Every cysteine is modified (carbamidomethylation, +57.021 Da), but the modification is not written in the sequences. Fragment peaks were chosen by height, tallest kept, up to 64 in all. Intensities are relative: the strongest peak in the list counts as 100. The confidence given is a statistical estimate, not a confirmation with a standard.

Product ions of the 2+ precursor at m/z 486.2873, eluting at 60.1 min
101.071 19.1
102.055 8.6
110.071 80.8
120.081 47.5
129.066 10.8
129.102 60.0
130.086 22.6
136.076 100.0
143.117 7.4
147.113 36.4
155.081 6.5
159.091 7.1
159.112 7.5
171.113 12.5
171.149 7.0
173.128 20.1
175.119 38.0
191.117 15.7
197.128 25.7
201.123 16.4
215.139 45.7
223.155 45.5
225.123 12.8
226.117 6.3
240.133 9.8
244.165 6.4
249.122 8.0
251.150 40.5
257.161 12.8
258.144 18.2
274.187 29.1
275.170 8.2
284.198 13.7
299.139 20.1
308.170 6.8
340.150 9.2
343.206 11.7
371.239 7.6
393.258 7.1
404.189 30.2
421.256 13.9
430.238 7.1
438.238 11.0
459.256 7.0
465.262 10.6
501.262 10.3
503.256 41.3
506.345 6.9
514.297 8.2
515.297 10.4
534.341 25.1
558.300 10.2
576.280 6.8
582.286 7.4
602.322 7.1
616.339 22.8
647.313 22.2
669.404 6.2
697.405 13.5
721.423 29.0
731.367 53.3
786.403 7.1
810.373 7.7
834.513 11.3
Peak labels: 101.071 [Q immonium]; 110.071 [H immonium]; 129.102 [y1-18]; 130.086 [y1-17]; 136.076 [Y immonium]; 147.113 [y1]; 223.155 [a2]; 251.150 [b2]; 257.161 [y2-18]; 258.144 [y2-17]; 275.170 [y2]; 284.198 [int. LGL]; 308.170 [b3]; 393.258 [a4]; 421.256 [b4]; 438.238 [y3]; 506.345 [a5]; 534.341 [b5]; 669.404 [a6]; 697.405 [b6]; 721.423 [y6]; 834.513 [y7]
Likeliest peptide: HLGLLYQK
Match confidence: 0.99
Other possibilities: none found
PTMs: none
Calculated monoisotopic mass: 970.5600 Da
Precursor error: +0.0 ppm
Matched intensity: 47%
Bonds covered: 7 of 7
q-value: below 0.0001
Taxon: Mus musculus

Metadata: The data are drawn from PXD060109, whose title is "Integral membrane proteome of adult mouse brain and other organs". Biological source: Mus musculus. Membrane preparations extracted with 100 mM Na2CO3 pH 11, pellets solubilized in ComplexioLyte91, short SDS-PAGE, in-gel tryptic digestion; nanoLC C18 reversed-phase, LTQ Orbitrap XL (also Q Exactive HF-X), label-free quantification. Digested with trypsin.